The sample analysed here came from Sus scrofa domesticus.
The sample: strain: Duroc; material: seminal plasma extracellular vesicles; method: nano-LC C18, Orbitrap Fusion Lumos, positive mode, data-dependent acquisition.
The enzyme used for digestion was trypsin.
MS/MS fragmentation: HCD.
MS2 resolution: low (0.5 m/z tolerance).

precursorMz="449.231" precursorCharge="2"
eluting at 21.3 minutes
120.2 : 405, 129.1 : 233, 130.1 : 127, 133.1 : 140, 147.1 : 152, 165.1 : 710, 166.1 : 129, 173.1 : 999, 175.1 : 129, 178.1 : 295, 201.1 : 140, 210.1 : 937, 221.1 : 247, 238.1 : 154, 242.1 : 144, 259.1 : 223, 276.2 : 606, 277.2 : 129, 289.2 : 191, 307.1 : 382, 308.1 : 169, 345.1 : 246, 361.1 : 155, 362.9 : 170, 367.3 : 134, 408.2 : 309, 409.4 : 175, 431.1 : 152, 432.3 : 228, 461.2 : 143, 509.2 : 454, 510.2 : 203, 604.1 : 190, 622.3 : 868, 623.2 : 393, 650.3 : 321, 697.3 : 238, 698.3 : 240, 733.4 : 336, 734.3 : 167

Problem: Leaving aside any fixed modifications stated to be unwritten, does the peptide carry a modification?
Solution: Yes, it has carbamidomethylation on C6.

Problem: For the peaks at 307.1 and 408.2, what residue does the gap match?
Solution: They sit 101.1 apart, and that matches threonine (T) (residue mass 101.0).

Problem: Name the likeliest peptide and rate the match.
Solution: FQITTC[Carbamidomethyl]K
Reliability: 99%

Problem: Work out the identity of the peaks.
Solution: y1-H2O+ (129.1); y1+ (147.1); b2-NH3+ (259.1); b2+ (276.2); y2-H2O+ (289.2); y2+ (307.1); y3+ (408.2); y4+ (509.2); y4+ isotope (510.2); y5+ (622.3); y5+ isotope (623.2)

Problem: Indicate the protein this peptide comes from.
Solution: Angiogenin (ANG, P31346), residues 99 to 105 (other genes whose proteins hold it: 1).

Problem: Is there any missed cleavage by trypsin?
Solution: It has none.